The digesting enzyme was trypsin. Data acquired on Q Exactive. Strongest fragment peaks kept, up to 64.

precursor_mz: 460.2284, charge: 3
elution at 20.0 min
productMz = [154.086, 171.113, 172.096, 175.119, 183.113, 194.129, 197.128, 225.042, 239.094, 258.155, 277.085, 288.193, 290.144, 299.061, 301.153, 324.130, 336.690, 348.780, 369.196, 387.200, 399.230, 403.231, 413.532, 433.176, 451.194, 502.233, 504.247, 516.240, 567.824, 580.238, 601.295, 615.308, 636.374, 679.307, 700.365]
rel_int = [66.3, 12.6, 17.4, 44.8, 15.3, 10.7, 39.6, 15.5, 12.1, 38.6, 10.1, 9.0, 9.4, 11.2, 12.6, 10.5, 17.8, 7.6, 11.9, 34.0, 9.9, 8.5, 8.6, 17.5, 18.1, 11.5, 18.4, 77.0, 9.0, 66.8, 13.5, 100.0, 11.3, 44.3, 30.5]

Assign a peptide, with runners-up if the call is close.
1. VKM(ox)EPVVEEM(ox)R (prob. 99%)

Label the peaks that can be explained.
y(1) 175.119 | y(2)-64 258.155 | b(5)^2+ 301.153 | y(3) 451.194 | int(KM(ox)EP) 502.233 | b(4) 504.247 | y(4)-64 516.240 | y(4) 580.238 | b(5) 601.295 | y(5)-64 615.308 | y(5) 679.307 | b(6) 700.365